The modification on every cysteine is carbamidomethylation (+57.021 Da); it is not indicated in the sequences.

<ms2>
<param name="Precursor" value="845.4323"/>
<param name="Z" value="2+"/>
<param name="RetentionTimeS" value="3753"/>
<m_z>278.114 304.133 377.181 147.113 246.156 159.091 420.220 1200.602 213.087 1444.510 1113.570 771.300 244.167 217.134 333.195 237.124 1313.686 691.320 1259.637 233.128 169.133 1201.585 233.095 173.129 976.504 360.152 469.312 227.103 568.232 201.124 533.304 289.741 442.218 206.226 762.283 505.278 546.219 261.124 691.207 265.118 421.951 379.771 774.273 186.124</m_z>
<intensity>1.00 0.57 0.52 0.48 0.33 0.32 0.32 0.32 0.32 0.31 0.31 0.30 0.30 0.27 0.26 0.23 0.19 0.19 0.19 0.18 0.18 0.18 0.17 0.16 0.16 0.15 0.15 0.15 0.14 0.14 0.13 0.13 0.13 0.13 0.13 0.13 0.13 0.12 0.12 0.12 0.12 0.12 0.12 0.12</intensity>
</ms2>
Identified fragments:
y1	147.113
y2	333.195
y3	420.220
y4	533.304
y8	976.504
y9	1113.570
y10	1200.602
y11	1313.686
b2	278.114
b3	377.181
b3-NH3	360.152
int(LS-CO)	173.129
int(LS)	201.124
immonium W	159.091
Peptide candidates: {"YNVLSHDSIQISWK": 0.99}
Matched intensity: 44% | Bonds covered: 9 of 13 | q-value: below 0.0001

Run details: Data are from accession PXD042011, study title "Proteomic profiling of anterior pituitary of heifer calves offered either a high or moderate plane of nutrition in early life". The origin of the sample is Bos taurus. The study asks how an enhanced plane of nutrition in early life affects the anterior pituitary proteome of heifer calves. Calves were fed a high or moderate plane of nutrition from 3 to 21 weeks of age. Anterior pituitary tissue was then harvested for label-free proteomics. Experimental condition: material: anterior pituitary; time: 21 weeks of age. Digest: trypsin. Fragmentation: HCD; instrument: Q Exactive HF.